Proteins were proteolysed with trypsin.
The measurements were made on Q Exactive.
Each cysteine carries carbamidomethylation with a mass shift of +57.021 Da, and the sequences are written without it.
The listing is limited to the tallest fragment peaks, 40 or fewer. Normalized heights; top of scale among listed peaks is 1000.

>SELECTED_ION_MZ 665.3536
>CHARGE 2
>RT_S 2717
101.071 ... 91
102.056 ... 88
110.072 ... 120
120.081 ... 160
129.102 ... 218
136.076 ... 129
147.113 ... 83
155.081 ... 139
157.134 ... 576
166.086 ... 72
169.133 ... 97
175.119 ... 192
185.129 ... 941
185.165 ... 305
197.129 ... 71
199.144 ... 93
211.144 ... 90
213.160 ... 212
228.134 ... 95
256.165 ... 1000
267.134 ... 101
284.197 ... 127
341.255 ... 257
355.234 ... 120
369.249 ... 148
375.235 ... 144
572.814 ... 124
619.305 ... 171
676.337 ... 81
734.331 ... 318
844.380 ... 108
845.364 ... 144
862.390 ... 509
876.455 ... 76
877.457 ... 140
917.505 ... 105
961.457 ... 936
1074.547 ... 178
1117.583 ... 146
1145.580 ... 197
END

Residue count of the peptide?
12 amino acid residues.

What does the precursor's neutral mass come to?
It is 1328.693 Da, since (m/z − 1.00728) × 2 gives that value.

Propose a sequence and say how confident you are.
LAAIVQDEDLSR
P(correct): 0.99

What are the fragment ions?
Imm-Q = 101.071, Imm-E = 102.056, a2 = 157.134, y1 = 175.119, b2 = 185.129, int(IV-CO) = 185.165, int(IV) = 213.160, int(VQ) = 228.134, b3 = 256.165, int(AIV) = 284.197, a4 = 341.255, int(AAIV) = 355.234, b4 = 369.249, y3 = 375.235, y5 = 619.305, y6 = 734.331, y7-H2O = 844.380, y7-NH3 = 845.364, y7 = 862.390, y8 = 961.457, y9 = 1074.547, y10 = 1145.580